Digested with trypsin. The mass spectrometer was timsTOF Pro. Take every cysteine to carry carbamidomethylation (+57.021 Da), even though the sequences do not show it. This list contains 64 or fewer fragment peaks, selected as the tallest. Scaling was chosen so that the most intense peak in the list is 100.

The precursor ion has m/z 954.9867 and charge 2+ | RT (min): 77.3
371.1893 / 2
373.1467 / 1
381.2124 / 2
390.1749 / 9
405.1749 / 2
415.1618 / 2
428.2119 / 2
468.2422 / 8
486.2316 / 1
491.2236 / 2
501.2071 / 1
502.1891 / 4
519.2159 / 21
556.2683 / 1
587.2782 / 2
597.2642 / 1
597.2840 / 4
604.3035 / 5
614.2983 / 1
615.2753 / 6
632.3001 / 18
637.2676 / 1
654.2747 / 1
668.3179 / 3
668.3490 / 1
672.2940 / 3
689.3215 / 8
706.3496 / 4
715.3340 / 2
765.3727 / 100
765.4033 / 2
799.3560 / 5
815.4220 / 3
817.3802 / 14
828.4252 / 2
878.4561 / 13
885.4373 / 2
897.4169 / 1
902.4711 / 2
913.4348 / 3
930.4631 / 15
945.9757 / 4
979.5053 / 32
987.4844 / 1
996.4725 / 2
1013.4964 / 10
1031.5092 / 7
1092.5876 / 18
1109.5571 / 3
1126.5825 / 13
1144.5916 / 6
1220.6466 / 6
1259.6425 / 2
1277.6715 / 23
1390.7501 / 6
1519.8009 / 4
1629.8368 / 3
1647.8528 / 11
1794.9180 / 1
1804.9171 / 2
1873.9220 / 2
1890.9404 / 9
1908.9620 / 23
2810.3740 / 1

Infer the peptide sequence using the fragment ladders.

A precursor at m/z 954.9867 with charge 2+ means a neutral mass of 1907.959 Da.

y series read C-terminus first; origin at water plus a proton (19.018):
y 381.2124: +362.1946 = an open gap
y 468.2422: +87.0298 = S
y 597.2840: +129.0418 = E
y 668.3179: +71.0339 = A
y 765.3727: +97.0548 = P
y 878.4561: +113.0834 = L/I
y 979.5053: +101.0492 = T
y 1092.5876: +113.0823 = L/I
y 1220.6466: +128.0590 = Q
y 1277.6715: +57.0249 = G
y 1390.7501: +113.0786 = L/I
y 1519.8009: +129.0508 = E
y 1647.8528: +128.0519 = Q
y 1794.9180: +147.0652 = F
How far from the last y ion to MH+? 114.05 = N

Here is the b series, read from the N-terminus and starting from a proton (1.007):
b 390.1749: +389.1676 = an open gap
b 519.2159: +129.0410 = E
b 632.3001: +113.0842 = L/I
b 689.3215: +57.0214 = G
b 817.3802: +128.0587 = Q
b 930.4631: +113.0829 = L/I
b 1031.5092: +101.0461 = T
b 1144.5916: +113.0824 = L/I

These steps get as far as NFQELGQLTLPAES[362.1946 Da], leaving the gaps open. Any L could be I.

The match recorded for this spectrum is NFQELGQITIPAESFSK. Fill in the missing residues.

The gap of 362.1946 is FSK, calculated 362.195.
Peptide mass: 1907.963 Da (calculated).

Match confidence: 99%
Peak identities: [(381.21, "y3"), (468.24, "y4"), (597.28, "y5"), (668.32, "y6"), (765.37, "y7"), (878.46, "y8"), (979.51, "y9"), (1092.59, "y10"), (1220.65, "y11"), (1277.67, "y12"), (1390.75, "y13"), (1519.80, "y14"), (1647.85, "y15"), (1794.92, "y16"), (390.17, "b3"), (519.22, "b4"), (632.30, "b5"), (689.32, "b6"), (817.38, "b7"), (930.46, "b8"), (1031.51, "b9"), (1144.59, "b10"), (1629.84, "y15-H2O"), (815.42, "y15-H2O 2+"), (373.15, "b3-NH3"), (501.21, "b4-H2O"), (502.19, "b4-NH3"), (615.28, "b5-NH3"), (672.29, "b6-NH3"), (913.43, "b8-NH3"), (1013.50, "b9-H2O"), (1126.58, "b10-H2O"), (491.22, "a4"), (604.30, "a5"), (902.47, "a8"), (945.98, "prec-H2O 2+"), (1908.96, "prec"), (371.19, "int. QEL"), (405.17, "int. FQE"), (428.21, "int. QELG")]